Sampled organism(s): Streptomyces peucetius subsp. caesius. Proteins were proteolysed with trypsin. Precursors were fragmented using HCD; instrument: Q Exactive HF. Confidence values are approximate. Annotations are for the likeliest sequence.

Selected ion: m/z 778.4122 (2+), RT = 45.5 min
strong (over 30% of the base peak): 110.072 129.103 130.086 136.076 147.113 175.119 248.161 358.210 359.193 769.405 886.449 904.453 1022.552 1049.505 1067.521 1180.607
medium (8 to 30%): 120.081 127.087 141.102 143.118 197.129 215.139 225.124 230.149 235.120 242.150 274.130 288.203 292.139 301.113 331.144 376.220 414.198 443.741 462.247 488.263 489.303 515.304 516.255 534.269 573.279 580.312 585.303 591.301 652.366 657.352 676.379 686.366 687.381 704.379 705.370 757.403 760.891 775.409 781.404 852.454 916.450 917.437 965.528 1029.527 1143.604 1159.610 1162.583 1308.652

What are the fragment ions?
  147.11 y1 +K
  248.16 y2 +T
  376.22 y3 +Q
  489.30 y4 +L
  652.37 y5 +Y
  781.40 y6 +E
  852.45 y7 +A
  965.53 y8 +L
  1022.55 y9 +G
  1159.61 y10 +H
  580.31 y10++
  657.35 y12++ +GP
  534.27 b5
  704.38 b7 +GL
  775.41 b8 +A
  904.45 b9 +E
  1067.52 b10 +Y
  1180.61 b11 +L
  1308.65 b12 +Q
  705.37 b13++ +T
  129.10 y1-H2O
  130.09 y1-NH3
  230.15 y2-H2O
  358.21 y3-H2O
  359.19 y3-NH3
  225.12 b2-H2O
  516.26 b5-H2O
  573.28 b6-H2O
  686.37 b7-H2O
  757.40 b8-H2O
  886.45 b9-H2O
  1049.51 b10-H2O
  1162.58 b11-H2O
  215.14 a2
  676.38 a7
  769.41 precursor-H2O++
  235.12 int PH
  242.15 int LQ
  292.14 int GPH
  110.07 imm H
  136.08 imm Y

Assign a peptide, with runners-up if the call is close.
ELGPHGLAEYLQTK
Confidence: 0.99
Also possible: none close

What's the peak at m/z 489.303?
m/z 489.303 is due to y4, that is, the last 4 residues (LQTK), charge 1+.

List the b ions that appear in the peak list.
b5, b7, b8, b9, b10, b11, b12 and b13.

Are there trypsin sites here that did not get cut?
Missed cleavages: none.